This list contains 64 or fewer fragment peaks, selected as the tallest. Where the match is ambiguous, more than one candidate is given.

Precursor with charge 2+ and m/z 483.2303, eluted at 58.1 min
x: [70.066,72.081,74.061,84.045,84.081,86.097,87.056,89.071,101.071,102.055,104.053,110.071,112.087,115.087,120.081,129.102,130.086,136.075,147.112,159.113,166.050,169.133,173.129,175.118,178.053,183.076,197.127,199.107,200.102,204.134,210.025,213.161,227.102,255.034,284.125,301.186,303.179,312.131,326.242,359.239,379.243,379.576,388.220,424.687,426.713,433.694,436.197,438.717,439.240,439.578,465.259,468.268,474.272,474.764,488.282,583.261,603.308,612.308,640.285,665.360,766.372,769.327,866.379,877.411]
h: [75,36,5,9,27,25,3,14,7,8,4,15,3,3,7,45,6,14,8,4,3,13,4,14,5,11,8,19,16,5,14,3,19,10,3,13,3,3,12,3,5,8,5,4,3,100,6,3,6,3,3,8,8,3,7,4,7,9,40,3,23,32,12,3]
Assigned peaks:
- 175.118: y1 +R
- 436.197: y3 +TC(cam)
- 583.261: y4 +F
- 640.285: y5 +G
- 769.327: y6 +E
- 866.379: y7 +P
- 433.694: y7²⁺
- 197.127: b2 +VP
- 312.131: y5-NH3²⁺
- 424.687: y7-H2O²⁺
- 169.133: a2
- 199.107: int PE-CO
- 227.102: int PE
- 284.125: int PEG
- 70.066: immonium P
- 72.081: immonium V
- 74.061: immonium T
- 84.045: immonium E-H2O
- 102.055: immonium E
- 112.087: immonium R-NH3
- 120.081: immonium F
Leading candidate: VPEGFTC(cam)R
Confidence: 0.99
Other contenders: none
Chemical formula: C41H64N12O13S; Calculated monoisotopic mass: 964.4437 Da; Matched intensity: 52%; Protein match: Latent-transforming growth factor beta-binding protein 4 (LTBP4, Q8N2S1); Location: 1551-1558; Protein's organism: Homo sapiens; Observed mass: 964.446 Da; Residues whose order the peaks leave open: T6-C7

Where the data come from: Species in the dataset: Homo sapiens and Mus musculus. Proteolysis: trypsin. Spectra were acquired on Q Exactive.